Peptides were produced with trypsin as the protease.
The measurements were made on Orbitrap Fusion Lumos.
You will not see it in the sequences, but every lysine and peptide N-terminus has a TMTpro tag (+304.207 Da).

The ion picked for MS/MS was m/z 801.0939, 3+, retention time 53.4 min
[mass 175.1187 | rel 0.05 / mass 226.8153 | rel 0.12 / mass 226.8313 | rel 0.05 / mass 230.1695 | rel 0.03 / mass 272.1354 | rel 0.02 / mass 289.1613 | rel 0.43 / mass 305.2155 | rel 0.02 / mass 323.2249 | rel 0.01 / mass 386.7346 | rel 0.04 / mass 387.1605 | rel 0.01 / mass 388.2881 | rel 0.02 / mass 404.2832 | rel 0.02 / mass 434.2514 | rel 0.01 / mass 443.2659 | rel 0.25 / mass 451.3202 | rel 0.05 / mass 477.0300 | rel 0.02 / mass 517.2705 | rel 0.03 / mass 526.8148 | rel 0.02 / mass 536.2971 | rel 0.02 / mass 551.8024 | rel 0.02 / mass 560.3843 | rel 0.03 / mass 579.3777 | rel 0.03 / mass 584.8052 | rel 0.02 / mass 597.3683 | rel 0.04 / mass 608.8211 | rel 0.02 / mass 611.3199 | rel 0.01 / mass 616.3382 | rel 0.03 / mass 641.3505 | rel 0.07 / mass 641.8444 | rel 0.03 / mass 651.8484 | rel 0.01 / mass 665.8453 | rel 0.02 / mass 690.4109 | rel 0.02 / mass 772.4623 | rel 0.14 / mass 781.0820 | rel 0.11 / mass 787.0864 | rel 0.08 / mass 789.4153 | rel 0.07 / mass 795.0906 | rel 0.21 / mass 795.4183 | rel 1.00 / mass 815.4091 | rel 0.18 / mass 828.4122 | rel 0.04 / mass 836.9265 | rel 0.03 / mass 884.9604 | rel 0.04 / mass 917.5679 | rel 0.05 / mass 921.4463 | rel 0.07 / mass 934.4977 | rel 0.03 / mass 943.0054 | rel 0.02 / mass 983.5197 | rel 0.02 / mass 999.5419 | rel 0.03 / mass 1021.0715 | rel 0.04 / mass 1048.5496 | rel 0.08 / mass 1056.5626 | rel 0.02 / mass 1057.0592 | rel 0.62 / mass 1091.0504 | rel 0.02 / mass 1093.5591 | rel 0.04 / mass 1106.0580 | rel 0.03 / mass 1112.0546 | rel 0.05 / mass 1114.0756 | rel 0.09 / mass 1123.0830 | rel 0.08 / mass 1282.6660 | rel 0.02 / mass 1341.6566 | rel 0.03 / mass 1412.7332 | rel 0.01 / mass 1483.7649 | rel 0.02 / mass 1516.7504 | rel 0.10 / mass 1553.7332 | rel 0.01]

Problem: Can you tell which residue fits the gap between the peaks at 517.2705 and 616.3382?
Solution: The residue matching the gap of 99.0677 is valine (V), residue mass 99.0684.

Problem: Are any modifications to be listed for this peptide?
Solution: The answer is no.

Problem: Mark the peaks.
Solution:
175.1187 → y1
289.1613 → y3
517.2705 → y5
616.3382 → y6
443.2659 → y8 2+
536.2971 → y10 2+
815.4091 → y15 2+
921.4463 → y17 2+
404.2832 → b1
560.3843 → b2
772.4623 → b4
386.7346 → b4 2+
551.8024 → b7 2+
608.8211 → b8 2+
665.8453 → b9 2+
1516.7504 → b11
836.9265 → b12 2+
943.0054 → b14 2+
999.5419 → b15 2+
1057.0592 → b16 2+
1114.0756 → b18 2+
272.1354 → y3-NH3
387.1605 → y4-NH3
983.5197 → y9-NH3
584.8052 → y11-NH3 2+
828.4122 → b12-NH3 2+
884.9604 → b13-NH3 2+
934.4977 → b14-NH3 2+
1048.5496 → b16-NH3 2+
795.0906 → precursor-H2O 3+
795.4183 → precursor-NH3 3+
305.2155 → tag ion

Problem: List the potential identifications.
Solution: VRPDMAQNNADRLVIDGGR
Confidence in the match: secure, 99%
Alternative assignments: none

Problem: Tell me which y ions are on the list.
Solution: y1, y3, y5, y6, y8, y10, y15 and y17.